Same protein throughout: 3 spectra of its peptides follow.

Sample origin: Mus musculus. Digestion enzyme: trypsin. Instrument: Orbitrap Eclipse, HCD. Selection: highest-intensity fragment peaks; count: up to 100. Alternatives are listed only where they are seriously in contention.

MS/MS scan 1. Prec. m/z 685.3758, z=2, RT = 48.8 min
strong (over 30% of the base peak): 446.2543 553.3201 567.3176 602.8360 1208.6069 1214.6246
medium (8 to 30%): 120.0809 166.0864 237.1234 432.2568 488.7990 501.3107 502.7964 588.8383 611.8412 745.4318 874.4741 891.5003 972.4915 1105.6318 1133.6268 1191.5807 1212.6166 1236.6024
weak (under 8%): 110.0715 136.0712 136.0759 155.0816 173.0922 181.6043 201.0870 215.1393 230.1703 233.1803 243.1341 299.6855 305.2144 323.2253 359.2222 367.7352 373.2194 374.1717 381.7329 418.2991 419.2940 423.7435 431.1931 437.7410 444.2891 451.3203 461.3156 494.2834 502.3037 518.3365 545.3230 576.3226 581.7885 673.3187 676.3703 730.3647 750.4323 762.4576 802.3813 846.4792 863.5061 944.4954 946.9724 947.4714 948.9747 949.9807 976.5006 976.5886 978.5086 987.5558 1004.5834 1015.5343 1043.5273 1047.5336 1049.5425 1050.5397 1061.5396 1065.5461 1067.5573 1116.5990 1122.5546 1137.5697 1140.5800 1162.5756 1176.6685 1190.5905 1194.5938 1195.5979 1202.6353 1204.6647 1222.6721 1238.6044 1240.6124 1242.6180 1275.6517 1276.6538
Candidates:
1) [+304.2071]-RGPFELEAF: 99%
Annotated peaks: 120.0809: immonium F | 155.0816: internal GP | 166.0864: y_1 | 173.0922: internal EA-CO | 201.0870: internal EA | 215.1393: internal EL-CO | 237.1234: y_2 | 243.1341: internal EL | 305.2144: intact tag | 373.2194: b_4-NH3++ | 374.1717: internal PFE | 381.7329: b_4++ | 431.1931: internal GPFE | 437.7410: b_5-NH3++ | 446.2543: b_5++ | 461.3156: b_1 | 494.2834: b_6-NH3++ | 501.3107: b_2-NH3 | 502.7964: b_6++ | 518.3365: b_2 | 567.3176: b_7++ | 602.8360: b_8++ | 676.3703: p-H2O++ | 745.4318: b_4-NH3 | 762.4576: b_4 | 863.5061: a_5 | 874.4741: b_5-NH3 | 891.5003: b_5 | 976.5886: a_6 | 987.5558: b_6-NH3 | 1004.5834: b_6 | 1105.6318: a_7 | 1116.5990: b_7-NH3 | 1133.6268: b_7 | 1176.6685: a_8 | 1204.6647: b_8

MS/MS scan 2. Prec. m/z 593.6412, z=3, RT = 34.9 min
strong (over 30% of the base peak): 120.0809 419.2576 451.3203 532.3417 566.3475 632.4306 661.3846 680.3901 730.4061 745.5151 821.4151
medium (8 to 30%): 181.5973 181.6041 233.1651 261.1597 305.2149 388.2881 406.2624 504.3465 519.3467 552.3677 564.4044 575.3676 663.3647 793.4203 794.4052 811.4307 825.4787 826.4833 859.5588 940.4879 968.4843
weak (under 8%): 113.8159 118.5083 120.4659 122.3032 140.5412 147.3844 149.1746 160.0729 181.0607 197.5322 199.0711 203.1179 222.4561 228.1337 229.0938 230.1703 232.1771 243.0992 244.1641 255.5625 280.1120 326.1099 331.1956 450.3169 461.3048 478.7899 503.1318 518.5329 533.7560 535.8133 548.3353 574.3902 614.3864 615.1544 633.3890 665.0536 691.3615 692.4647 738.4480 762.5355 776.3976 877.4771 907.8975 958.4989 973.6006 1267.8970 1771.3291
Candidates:
1) [+304.2071]-NIEC[+57.0215]FMNDK[+304.2071]: 99%
Annotated peaks: 120.0809: immonium F | 305.2149: intact tag | 419.2576: b_1 | 451.3203: y_1 | 504.3465: a_2 | 532.3417: b_2 | 548.3353: y_2-H2O | 566.3475: y_2 | 633.3890: a_3 | 661.3846: b_3 | 663.3647: y_3-NH3 | 680.3901: y_3 | 793.4203: y_4-H2O | 794.4052: y_4-NH3 | 811.4307: y_4 | 821.4151: b_4 | 940.4879: y_5-H2O | 958.4989: y_5 | 968.4843: b_5

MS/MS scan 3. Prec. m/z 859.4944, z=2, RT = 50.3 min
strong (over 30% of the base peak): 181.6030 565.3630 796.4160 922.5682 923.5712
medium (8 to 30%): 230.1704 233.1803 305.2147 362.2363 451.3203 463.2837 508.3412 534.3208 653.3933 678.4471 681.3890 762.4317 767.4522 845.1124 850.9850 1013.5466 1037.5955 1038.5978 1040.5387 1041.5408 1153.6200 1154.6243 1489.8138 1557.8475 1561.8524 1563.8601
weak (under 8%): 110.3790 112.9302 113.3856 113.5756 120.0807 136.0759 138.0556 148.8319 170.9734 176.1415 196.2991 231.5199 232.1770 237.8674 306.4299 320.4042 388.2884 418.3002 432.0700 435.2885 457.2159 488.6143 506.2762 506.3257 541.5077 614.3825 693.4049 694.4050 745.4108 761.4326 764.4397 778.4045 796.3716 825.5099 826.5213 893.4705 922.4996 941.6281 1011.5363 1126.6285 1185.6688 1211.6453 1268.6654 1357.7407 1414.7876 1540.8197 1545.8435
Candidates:
1) [+304.2071]-GTAFDPFLGGK[+304.2071]: 99%
Annotated peaks: 120.0807: immonium F | 305.2147: intact tag | 362.2363: b_1 | 435.2885: a_2 | 451.3203: y_1 | 463.2837: b_2 | 506.3257: a_3 | 508.3412: y_2 | 534.3208: b_3 | 565.3630: y_3 | 653.3933: a_4 | 678.4471: y_4 | 681.3890: b_4 | 778.4045: b_5-H2O | 796.4160: b_5 | 825.5099: y_5 | 850.9850: p-NH3++ | 893.4705: b_6 | 922.5682: y_6 | 923.5712: y_6 iso1 | 1037.5955: y_7 | 1040.5387: b_7 | 1153.6200: b_8

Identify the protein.
Heat shock protein 105 kDa (Hsph1, Q61699).

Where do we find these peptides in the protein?
GTAFDPFLGGK (224-234), NIECFMNDK (287-295), RGPFELEAF (437-445).

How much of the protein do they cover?
The protein has 858 residues and they cover 29 of them (3%).